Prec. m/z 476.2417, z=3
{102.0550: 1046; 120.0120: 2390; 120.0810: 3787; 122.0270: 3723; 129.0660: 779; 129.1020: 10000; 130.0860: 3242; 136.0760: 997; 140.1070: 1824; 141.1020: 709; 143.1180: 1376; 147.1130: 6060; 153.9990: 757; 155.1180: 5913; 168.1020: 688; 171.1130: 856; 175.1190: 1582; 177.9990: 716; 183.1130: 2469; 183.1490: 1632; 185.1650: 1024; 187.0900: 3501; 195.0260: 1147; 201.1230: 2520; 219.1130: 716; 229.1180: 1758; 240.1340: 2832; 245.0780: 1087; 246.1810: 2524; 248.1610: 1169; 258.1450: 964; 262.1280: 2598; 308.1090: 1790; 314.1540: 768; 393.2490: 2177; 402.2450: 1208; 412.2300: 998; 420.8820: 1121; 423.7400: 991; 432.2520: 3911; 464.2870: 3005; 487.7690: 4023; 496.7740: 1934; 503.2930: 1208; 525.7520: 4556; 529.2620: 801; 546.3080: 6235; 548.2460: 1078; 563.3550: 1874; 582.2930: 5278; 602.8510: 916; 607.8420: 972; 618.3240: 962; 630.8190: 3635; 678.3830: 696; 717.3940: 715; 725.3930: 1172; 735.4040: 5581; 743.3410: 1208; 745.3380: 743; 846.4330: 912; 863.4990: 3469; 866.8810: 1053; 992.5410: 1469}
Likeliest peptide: C[Cysteinyl]LVEKGDVAFVK (prob. 90%)
Calculated monoisotopic mass: 1425.6996 Da | Share of listed intensity explained: 56% | Backbone bonds with an ion: 11 of 11 | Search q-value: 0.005 | Order taken from the database: none
Ion assignments:
mz,ion
102.0550,immonium E
120.0810,immonium F
129.1020,y1-H2O
130.0860,y1-NH3
143.1180,internal VA-CO
147.1130,y1
171.1130,internal VA
195.0260,a1
201.1230,internal VE-CO
219.1130,internal AF
229.1180,internal VE
240.1340,internal EK-H2O
246.1810,y2
258.1450,internal EK
308.1090,a2
393.2490,y3
423.7400,y8-NH3^2+
432.2520,y8^2+
464.2870,y4
487.7690,y9-H2O^2+
496.7740,y9^2+
546.3080,y10^2+
563.3550,y5
602.8510,y11^2+
678.3830,y6
717.3940,y7-H2O
735.4040,y7
863.4990,y8
992.5410,y9

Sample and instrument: Species in the dataset: Homo sapiens and Mycobacterium tuberculosis H37Rv. Sample details: material: exhaled breath condensate; extract: total protein, trypsin digest. Proteins were subjected to digestion with trypsin. The peptides were measured on Q Exactive HF-X.